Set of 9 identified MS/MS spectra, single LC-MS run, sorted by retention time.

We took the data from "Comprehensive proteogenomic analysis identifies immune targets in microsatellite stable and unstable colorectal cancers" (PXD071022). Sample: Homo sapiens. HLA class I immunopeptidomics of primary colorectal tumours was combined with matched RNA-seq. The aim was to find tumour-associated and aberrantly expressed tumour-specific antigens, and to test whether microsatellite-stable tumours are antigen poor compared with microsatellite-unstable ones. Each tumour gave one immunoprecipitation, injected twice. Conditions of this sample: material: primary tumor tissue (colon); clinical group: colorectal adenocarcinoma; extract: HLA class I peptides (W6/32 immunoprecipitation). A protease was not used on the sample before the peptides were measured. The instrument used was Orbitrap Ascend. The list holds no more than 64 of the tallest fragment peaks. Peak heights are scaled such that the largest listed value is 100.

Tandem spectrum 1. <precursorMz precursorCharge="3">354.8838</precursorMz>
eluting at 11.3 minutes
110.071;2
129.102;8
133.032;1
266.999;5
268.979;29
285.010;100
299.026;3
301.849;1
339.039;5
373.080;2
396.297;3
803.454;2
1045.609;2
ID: KKMDKTAKL
Probability: 90%
Other candidates: nothing close
Mods: none
Matched intensity: 6%
Organism: Homo sapiens
Precursor neutral mass: 1061.630 Da
Matched peaks: 129.102 (b2++), 803.454 (b7+)

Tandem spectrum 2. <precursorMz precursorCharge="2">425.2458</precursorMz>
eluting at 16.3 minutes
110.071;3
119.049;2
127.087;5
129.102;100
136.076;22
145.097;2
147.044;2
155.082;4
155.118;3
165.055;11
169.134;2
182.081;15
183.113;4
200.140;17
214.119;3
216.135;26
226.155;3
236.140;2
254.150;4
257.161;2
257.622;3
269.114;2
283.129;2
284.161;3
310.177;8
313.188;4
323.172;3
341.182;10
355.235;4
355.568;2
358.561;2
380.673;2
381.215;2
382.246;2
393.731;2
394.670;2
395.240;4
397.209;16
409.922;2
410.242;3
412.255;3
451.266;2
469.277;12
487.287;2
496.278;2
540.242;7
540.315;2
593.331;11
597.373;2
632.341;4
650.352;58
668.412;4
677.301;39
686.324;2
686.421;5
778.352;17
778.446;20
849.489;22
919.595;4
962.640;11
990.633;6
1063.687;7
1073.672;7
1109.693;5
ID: AKGPVSKY
Probability: 99%
Other candidates: nothing close
Mods: none
Matched intensity: 41%
Organism: Homo sapiens
Precursor neutral mass: 848.477 Da
Matched peaks: 650.352 (y6+), 849.489 (prec+), 136.076 (imm. Y), 778.446 (y7+), 200.140 (b2+), 397.209 (y3+), 182.081 (y1+), 593.331 (y5+), 341.182 (int. GPVS), 310.177 (y2+), 668.412 (b7+), 254.150 (int. GPV), 632.341 (y6-H2O+), 183.113 (b2-NH3+), 284.161 (int. PVS), 412.255 (int. PVSK), 540.315 (b6+), 381.215 (y7-NH3++), 382.246 (int. KGPV), 257.161 (b3+), 496.278 (y4+)

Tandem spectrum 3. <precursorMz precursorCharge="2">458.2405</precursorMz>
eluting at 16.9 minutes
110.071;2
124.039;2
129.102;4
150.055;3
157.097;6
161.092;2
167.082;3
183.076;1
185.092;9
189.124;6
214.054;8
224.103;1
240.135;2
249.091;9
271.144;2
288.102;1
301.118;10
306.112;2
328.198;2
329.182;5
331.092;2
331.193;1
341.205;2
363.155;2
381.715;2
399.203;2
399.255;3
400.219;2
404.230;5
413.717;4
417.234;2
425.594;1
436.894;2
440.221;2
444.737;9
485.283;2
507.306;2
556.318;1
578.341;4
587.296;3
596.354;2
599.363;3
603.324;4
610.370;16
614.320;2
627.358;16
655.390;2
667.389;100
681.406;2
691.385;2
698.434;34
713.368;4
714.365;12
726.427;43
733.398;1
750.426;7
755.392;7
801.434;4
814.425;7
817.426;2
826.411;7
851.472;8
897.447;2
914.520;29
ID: [+42.0106]-M[+15.9949]AAAVPRAA
Probability: 90%
Other candidates: nothing close
Mods: acetylation on the N-terminus and oxidation on M1
Matched intensity: 14%
Organism: Homo sapiens
Precursor neutral mass: 914.466 Da
Matched peaks: 726.427 (y8+), 755.392 (b7+), 413.717 (b8++), 161.092 (y2+), 328.198 (y7++), 691.385 (b7-CH4SO+), 655.390 (y7+)

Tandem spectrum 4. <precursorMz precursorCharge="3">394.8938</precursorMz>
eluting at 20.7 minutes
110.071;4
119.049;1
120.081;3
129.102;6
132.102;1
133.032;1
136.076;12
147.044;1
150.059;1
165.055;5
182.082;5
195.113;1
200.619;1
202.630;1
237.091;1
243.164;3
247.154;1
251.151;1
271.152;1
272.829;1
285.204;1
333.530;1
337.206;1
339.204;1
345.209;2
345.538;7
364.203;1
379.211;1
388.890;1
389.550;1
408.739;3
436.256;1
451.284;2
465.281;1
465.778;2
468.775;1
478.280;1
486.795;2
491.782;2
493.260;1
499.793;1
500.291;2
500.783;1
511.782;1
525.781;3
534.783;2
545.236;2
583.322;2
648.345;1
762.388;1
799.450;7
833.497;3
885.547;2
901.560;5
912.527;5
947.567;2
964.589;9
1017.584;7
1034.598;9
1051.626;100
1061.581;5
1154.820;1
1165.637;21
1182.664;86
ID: NRIHRRISM
Probability: 90%
Other candidates: nothing close
Mods: none
Matched intensity: 29%
Organism: Homo sapiens
Precursor neutral mass: 1181.660 Da
Matched peaks: 1182.664 (prec+), 912.527 (y7+), 110.071 (imm. H), 833.497 (b6+), 408.739 (b6-NH3++), 271.152 (b2+), 339.204 (b5++), 237.091 (y2+), 150.059 (y1+), 465.281 (b7-NH3++), 388.890 (prec-H2O+++)

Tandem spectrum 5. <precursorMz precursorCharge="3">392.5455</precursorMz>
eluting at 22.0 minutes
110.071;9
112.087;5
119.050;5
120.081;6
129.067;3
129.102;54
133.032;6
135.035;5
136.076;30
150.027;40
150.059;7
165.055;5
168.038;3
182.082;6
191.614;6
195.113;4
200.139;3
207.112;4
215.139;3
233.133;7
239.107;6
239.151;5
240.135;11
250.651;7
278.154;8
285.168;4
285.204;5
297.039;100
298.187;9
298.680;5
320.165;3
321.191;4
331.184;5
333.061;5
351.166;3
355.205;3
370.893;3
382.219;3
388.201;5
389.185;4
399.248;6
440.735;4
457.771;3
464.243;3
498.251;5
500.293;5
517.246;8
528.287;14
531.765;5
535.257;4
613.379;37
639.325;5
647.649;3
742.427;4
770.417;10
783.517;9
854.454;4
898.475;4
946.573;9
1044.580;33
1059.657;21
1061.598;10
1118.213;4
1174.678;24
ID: RKNELEQKM
Probability: 90%
Other candidates: nothing close
Mods: none
Matched intensity: 17%
Organism: Homo sapiens
Precursor neutral mass: 1174.615 Da
Matched peaks: 528.287 (b4+), 770.417 (b6+), 517.246 (y4-H2O+), 278.154 (y2+), 150.059 (y1+), 191.614 (b3-NH3++), 399.248 (b3+), 285.204 (b2+), 112.087 (imm. R-NH3), 388.201 (y3-H2O+), 500.293 (a4+), 898.475 (b7+), 389.185 (y3-NH3+), 742.427 (a6+), 535.257 (y4+), 321.191 (b5++), 440.735 (b7-H2O++), 382.219 (b3-NH3+)

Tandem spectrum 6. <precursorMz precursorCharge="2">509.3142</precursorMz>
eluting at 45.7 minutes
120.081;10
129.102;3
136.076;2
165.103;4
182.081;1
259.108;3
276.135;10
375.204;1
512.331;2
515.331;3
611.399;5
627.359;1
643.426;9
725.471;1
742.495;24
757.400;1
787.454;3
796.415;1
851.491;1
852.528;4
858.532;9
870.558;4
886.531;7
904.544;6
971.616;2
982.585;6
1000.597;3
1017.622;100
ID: FQVKRQVL
Probability: 99%
Other candidates: nothing close
Mods: none
Matched intensity: 82%
Organism: Homo sapiens
Precursor neutral mass: 1016.614 Da
Matched peaks: 1017.622 (prec+), 742.495 (y6+), 120.081 (imm. F), 276.135 (b2+), 858.532 (a7+), 643.426 (y5+), 886.531 (b7+), 870.558 (y7+), 515.331 (y4+), 259.108 (b2-NH3+), 787.454 (b6+), 512.331 (int. QVKR), 375.204 (b3+), 725.471 (y6-NH3+)

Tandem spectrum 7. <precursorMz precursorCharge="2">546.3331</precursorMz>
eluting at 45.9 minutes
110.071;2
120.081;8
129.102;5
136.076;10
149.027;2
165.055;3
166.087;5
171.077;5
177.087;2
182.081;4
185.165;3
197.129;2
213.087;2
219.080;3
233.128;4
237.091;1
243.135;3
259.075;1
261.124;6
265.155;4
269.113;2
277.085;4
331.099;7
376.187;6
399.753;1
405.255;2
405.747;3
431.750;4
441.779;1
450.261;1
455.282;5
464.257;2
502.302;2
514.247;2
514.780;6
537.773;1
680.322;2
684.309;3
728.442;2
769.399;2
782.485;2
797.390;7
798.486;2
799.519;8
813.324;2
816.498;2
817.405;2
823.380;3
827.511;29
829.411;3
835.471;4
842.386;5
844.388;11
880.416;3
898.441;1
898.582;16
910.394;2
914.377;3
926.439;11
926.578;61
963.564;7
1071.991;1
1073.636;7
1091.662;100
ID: KKDRVTVVF
Probability: 95%
Other candidates: nothing close
Mods: none
Matched intensity: 60%
Organism: Homo sapiens
Precursor neutral mass: 1090.652 Da
Matched peaks: 1091.662 (prec+), 926.578 (b8+), 827.511 (b7+), 898.582 (a8+), 799.519 (a7+), 120.081 (imm. F), 963.564 (y8+), 166.087 (y1+), 455.282 (b8-NH3++), 265.155 (y2+), 835.471 (y7+), 405.747 (b7-NH3++), 728.442 (b6+), 405.255 (b7-H2O++)

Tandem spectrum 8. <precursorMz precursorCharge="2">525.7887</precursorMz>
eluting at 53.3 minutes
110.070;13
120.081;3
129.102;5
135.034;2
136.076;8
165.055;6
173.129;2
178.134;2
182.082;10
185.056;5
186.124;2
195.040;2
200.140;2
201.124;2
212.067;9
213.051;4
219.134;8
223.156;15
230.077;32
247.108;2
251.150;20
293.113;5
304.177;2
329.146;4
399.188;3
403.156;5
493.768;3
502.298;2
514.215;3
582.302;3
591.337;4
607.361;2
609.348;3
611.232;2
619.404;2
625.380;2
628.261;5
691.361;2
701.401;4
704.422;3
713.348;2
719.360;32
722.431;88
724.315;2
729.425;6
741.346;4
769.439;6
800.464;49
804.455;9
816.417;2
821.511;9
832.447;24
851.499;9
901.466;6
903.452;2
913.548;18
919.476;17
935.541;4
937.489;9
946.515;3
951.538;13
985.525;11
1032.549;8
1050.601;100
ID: DNVPRHLSL
Probability: 99%
Other candidates: nothing close
Mods: none
Matched intensity: 41%
Organism: Homo sapiens
Precursor neutral mass: 1049.563 Da
Matched peaks: 722.431 (y6+), 719.360 (b6+), 230.077 (b2+), 832.447 (b7+), 919.476 (b8+), 110.070 (imm. H), 804.455 (a7+), 212.067 (b2-H2O+), 219.134 (y2+), 901.466 (b8-H2O+), 591.337 (int. PRHLS), 935.541 (y8+), 213.051 (b2-NH3+), 329.146 (b3+), 704.422 (y6-H2O+), 582.302 (b5+), 625.380 (y5+), 691.361 (a6+), 201.124 (y2-H2O+)
Further peaks fit a co-eluting peptide: HLANIVERV (2+, m/z 525.81): 251.150 (b2+), 502.298 (y4+), 729.425 (y6+), 800.464 (y7+), 913.548 (y8+)

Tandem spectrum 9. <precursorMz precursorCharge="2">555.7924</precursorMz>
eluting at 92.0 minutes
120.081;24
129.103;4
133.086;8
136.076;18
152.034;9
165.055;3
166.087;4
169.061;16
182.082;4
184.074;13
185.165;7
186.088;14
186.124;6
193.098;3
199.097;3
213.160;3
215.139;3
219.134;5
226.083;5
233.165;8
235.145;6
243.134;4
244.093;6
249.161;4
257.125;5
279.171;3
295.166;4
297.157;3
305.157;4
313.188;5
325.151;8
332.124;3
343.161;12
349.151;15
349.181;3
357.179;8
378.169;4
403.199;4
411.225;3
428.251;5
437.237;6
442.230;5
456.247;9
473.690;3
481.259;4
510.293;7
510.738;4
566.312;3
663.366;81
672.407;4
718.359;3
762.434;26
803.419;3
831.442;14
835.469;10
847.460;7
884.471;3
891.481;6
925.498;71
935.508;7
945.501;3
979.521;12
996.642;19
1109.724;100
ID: GQYVPRIMF
Probability: 99%
Other candidates: nothing close
Mods: none
Matched intensity: 41%
Precursor neutral mass: 1109.570 Da
Matched peaks: 663.366 (y5+), 925.498 (y7+), 762.434 (y6+), 120.081 (imm. F), 136.076 (imm. Y), 169.061 (b2-NH3+), 349.151 (b3+), 186.088 (b2+), 166.087 (y1+), 332.124 (b3-NH3+), 945.501 (b8+), 566.312 (y4+)